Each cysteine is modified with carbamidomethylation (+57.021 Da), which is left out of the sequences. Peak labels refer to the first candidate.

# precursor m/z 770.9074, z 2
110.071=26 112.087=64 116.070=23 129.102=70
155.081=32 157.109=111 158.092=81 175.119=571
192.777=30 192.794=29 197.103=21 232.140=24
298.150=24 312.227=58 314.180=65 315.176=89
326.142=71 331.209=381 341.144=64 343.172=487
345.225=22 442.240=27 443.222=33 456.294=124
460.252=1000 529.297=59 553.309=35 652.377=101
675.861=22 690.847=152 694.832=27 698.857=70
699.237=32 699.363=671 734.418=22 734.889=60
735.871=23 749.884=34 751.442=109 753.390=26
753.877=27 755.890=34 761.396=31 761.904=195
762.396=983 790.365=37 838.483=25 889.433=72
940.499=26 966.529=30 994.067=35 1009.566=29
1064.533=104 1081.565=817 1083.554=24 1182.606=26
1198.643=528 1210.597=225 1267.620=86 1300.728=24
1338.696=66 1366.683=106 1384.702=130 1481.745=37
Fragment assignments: Imm-R-NH3 112.087, y1-H2O 157.109, y1-NH3 158.092, y1 175.119, b2-NH3 197.103, internal LVV 312.227, y3-NH3 314.180, a3 315.176, b3-NH3 326.142, y3 331.209, b3 343.172, y4-H2O 442.240, y4-NH3 443.222, y4 460.252, b5 553.309, b6 652.377, b7-NH3 734.418, b7 751.442, p-H2O^2 761.904, p-NH3^2 762.396, y7 790.365, b8 838.483, y8 889.433, b9 966.529, b10-NH3 1064.533, b10 1081.565, a11 1182.606, y11 1198.643, b11 1210.597, b12 1267.620, a13 1338.696, b13 1366.683, y13 1384.702
First choice: RGEPLVVSQDEGVR
Match probability: 0.99
PTMs: none
Formula: C64H109N21O23
Calculated monoisotopic mass: 1539.8005 Da
Explained intensity: 78%
Bond coverage: 11 of 13
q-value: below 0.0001
Source protein: Probable acetyl-CoA acetyltransferase (atoB, Q0RDD4)
Residues: 208-221
Species: Frankia alni
Neutral mass: 1539.800 Da

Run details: Organism of origin: Frankia alni ACN14a. Digestion: trypsin. Instrument | Q Exactive.